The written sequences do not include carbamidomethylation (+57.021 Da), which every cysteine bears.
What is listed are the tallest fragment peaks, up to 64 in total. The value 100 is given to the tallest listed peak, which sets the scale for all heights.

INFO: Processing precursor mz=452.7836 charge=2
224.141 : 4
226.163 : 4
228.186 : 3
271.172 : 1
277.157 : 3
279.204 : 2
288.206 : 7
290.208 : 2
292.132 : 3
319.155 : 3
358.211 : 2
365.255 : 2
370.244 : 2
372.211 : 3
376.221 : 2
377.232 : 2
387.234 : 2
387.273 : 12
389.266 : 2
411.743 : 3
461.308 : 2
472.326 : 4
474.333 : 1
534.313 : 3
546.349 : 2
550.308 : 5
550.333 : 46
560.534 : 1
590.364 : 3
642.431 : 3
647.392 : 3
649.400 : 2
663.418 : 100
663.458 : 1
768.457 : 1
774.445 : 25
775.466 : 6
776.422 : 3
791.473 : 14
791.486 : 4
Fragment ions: 224.141 (b2-H2O), 271.172 (y2-NH3), 288.206 (y2), 370.244 (y3-NH3), 376.221 (int(LYV)), 387.273 (y3), 550.333 (y4), 663.418 (y5), 774.445 (y6-NH3), 791.473 (y6)
Leading candidate: LQLYVLR (very strong, 99%)
Mods: none
Formula: C43H73N11O10
Calculated mass: 903.5542 Da
Mass error: -1.7 ppm
Protein match: YjgP/YjgQ family membrane permease (CCNA_01213, A0A0H3C5Z4)
Measured neutral mass: 903.553 Da
Order not shown by the fragments: L6-R7

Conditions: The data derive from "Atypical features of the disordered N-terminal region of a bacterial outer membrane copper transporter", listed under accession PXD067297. The sample derives from Caulobacter vibrioides NA1000. Experimental condition: strain: NA1000; medium: PYE. The peptides come from proteins digested with trypsin. Source instrument: timsTOF Pro.